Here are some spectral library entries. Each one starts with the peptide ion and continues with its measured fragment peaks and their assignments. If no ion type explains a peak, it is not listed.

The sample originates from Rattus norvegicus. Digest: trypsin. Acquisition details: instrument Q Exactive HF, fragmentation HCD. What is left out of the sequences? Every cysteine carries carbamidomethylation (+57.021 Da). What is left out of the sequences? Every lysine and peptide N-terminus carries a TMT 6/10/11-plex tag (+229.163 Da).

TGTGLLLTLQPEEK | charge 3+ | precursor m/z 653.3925
- (101.072 m/z, 8.33) "imm Q"
- (230.170 m/z, 18.65) "whole tag"
- (366.210 m/z, 15.57) "y4(2+)"
- (376.276 m/z, 59.07) "y1"
- (505.318 m/z, 17.94) "y2"
- (634.362 m/z, 11.32) "y3"
- (731.415 m/z, 100.00) "y4"
- (772.478 m/z, 51.19) "b6"
- (842.451 m/z, 12.71) "y5-NH3"
- (859.471 m/z, 7.78) "y5"
- (885.562 m/z, 19.76) "b7"
- (968.598 m/z, 17.39) "b8-H2O"
- (986.609 m/z, 11.71) "b8"
ID confidence: confident, 99%

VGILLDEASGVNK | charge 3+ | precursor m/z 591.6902
- (102.056 m/z, 28.86) "imm E"
- (230.171 m/z, 44.61) "whole tag"
- (376.276 m/z, 100.00) "y1"
- (490.318 m/z, 44.79) "y2"
- (499.346 m/z, 15.41) "b3"
- (589.385 m/z, 9.29) "y3"
- (612.430 m/z, 32.89) "b4"
- (646.414 m/z, 16.20) "y4"
- (725.514 m/z, 19.89) "b5"
- (733.443 m/z, 16.55) "y5"
- (840.542 m/z, 26.72) "b6"
- (969.590 m/z, 10.58) "b7"
ID confidence: confident, 99%

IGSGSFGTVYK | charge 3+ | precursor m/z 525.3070
- (120.081 m/z, 34.77) "imm F"
- (136.076 m/z, 30.51) "imm Y"
- (230.171 m/z, 35.63) "whole tag"
- (376.276 m/z, 100.00) "y1"
- (539.340 m/z, 69.37) "y2"
- (544.332 m/z, 6.34) "b4"
- (613.349 m/z, 6.28) "b5-H2O"
- (631.367 m/z, 24.91) "b5"
- (638.411 m/z, 10.07) "y3"
- (778.439 m/z, 10.51) "b6"
- (835.456 m/z, 8.12) "b7"
- (918.488 m/z, 12.53) "b8-H2O"
- (936.503 m/z, 7.53) "b8"
ID confidence: confident, 99%

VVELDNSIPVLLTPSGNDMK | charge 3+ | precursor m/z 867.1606
- (169.134 m/z, 16.80) "int(PV-CO)"
- (197.128 m/z, 34.10) "int(PV)"
- (230.170 m/z, 40.83) "whole tag"
- (310.213 m/z, 35.50) "int(IPV)"
- (376.276 m/z, 50.86) "y1"
- (423.295 m/z, 9.40) "int(IPVL)"
- (489.250 m/z, 16.22) "y7(2+)"
- (507.318 m/z, 19.65) "y2"
- (524.346 m/z, 6.97) "int(PVLLT)"
- (539.341 m/z, 39.73) "b3-H2O"
- (557.355 m/z, 7.41) "b3"
- (670.440 m/z, 8.89) "b4"
- (767.451 m/z, 8.73) "b5-H2O"
- (785.465 m/z, 18.30) "b5"
- (793.416 m/z, 8.17) "y5"
- (861.162 m/z, 7.69) "parent-H2O(3+)"
- (861.479 m/z, 12.13) "parent-NH3(3+)"
- (968.526 m/z, 25.58) "b7-H2O"
- (977.493 m/z, 100.00) "y7"
- (986.535 m/z, 36.77) "b7"
- (1078.540 m/z, 24.61) "y8"
- (1081.607 m/z, 22.30) "b8-H2O"
- (1099.620 m/z, 51.98) "b8"
- (1191.606 m/z, 10.02) "y9"
- (1500.850 m/z, 8.48) "y12"
ID confidence: fairly confident, 90%